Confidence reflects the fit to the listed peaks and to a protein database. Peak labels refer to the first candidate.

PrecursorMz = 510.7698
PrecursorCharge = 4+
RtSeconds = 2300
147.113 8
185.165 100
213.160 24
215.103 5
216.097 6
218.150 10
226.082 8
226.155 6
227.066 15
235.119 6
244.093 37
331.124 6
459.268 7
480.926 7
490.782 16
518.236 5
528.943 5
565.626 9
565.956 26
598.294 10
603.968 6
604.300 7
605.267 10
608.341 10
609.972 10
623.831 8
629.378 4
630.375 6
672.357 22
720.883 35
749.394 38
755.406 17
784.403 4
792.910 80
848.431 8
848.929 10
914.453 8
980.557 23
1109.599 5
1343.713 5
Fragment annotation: 147.11 = y1 +K | 218.15 = y2 +A | 608.34 = y5 +VYQ | 755.41 = y6 +F | 980.56 = y8 +PK | 490.78 = y8^2+ | 1109.60 = y9 +E | 623.83 = y10^2+ +H | 1343.71 = y11 +P | 672.36 = y11^2+ | 720.88 = y12^2+ +P | 480.93 = y12^3+ | 749.39 = y13^2+ +G | 792.91 = y14^2+ +S | 528.94 = y14^3+ | 914.45 = y16^2+ +DQ | 609.97 = y16^3+ | 213.16 = b2 +LV | 565.63 = b15^3+ | 784.40 = y14-NH3^2+ | 848.43 = y15-NH3^2+ | 185.17 = a2 | 215.10 = internal VD | 216.10 = internal QS | 226.16 = internal PK | 235.12 = internal PH | 244.09 = internal DQ | 331.12 = internal DQS | 848.93 = y15-NH3^2+ M+1
Leading candidate: LVDQSGPPHEPKFVYQAK
Chance of being right: 99%
Runners-up: none
Molecular formula: C94H142N24O27
Calculated mass: 2039.0476 Da
Matched intensity: 84%
Protein match: Double-stranded RNA-specific adenosine deaminase (ADAR, P55265)
Residues: 746-763
Organism: Homo sapiens
Observed mass: 2039.050 Da

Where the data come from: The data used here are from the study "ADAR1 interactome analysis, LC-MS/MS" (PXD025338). The sample under study is from Homo sapiens. Sample conditions: strain: HEK-293T; material: cells. Protein digestion was performed with trypsin. For these measurements the instrument was Q Exactive and fragmentation was done by HCD.